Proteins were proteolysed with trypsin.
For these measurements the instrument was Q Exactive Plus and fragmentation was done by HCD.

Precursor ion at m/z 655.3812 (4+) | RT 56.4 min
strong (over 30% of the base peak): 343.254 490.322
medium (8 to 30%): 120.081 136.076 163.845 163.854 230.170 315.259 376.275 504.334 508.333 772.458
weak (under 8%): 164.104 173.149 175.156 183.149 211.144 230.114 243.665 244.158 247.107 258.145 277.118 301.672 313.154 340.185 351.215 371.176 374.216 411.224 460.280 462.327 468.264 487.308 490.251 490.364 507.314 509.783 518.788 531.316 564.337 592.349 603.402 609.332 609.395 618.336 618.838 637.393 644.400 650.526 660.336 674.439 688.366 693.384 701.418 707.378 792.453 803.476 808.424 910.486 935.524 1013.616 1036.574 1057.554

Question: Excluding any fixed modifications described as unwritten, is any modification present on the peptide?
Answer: Yes, namely a TMT 6/10/11-plex tag on the N-terminus and a TMT 6/10/11-plex tag on K21.

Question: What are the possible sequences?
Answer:
1. [+229.1629]-MVALGAYTQATGVLPLEAVQK[+229.1629] (0.99)

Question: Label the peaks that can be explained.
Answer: imm(Y) at 136.076, ATG internal at 230.114, intact tag at 230.170, y2-NH3++ at 244.158, TGV internal at 258.145, PLE internal at 340.185, y1 at 376.275, PLEA internal at 411.224, b2 at 460.280, y2-NH3 at 487.308, y2 at 504.334, y7++ at 507.314, b3 at 531.316, y3 at 603.402, b4 at 644.400, y4 at 674.439, b5 at 701.418, b6 at 772.458, y5 at 803.476, b7 at 935.524, y7 at 1013.616, b8 at 1036.574

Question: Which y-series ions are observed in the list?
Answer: y1, y2, y3, y4, y5 and y7.

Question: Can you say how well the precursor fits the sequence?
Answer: The computed m/z is 655.3802; the error is therefore +1.5 ppm.